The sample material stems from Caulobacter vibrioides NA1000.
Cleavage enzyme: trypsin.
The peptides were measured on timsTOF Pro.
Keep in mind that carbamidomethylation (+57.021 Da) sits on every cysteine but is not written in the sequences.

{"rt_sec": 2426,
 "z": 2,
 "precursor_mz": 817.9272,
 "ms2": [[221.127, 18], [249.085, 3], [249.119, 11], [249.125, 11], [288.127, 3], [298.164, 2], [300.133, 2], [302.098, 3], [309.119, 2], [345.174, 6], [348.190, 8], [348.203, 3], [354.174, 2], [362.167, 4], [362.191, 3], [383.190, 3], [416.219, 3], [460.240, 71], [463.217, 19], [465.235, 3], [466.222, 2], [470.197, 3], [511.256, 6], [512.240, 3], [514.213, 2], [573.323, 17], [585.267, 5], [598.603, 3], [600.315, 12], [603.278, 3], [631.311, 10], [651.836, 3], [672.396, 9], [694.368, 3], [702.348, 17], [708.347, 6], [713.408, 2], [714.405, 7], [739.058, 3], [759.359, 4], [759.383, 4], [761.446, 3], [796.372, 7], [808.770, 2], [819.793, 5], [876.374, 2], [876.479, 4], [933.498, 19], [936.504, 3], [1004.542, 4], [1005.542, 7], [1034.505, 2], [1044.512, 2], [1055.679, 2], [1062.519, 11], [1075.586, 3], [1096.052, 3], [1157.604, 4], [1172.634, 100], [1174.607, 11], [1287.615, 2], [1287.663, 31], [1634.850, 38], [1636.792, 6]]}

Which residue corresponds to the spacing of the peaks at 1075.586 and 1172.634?
gap=97.048; residue=proline (P); residue mass=97.053

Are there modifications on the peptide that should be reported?
Modifications to report: none.

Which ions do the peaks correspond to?
a2	221.127
b2	249.125
y3-18	345.174
b3	348.190
VDPA internal	383.190
y4	460.240
b4	463.217
y5	573.323
b6	631.311
y6	672.396
b7	702.348
b8	759.359
y8	876.479
y9	933.498
y10	1004.542
b11-18	1044.512
b11	1062.519
y11	1075.586
b12-18	1157.604
y12	1172.634
y13	1287.663
p	1634.850

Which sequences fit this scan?
TFVDPAAGGFVLPESK
Chance of being right: 99%

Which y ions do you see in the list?
y4, y5, y6, y8, y9, y10, y11, y12 and y13.

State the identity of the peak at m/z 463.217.
The peak at m/z 463.217 comes from b4, that is, the first 4 residues (TFVD), charge 1+.

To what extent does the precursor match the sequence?
theoretical_mz=817.9249; error=+2.9 ppm.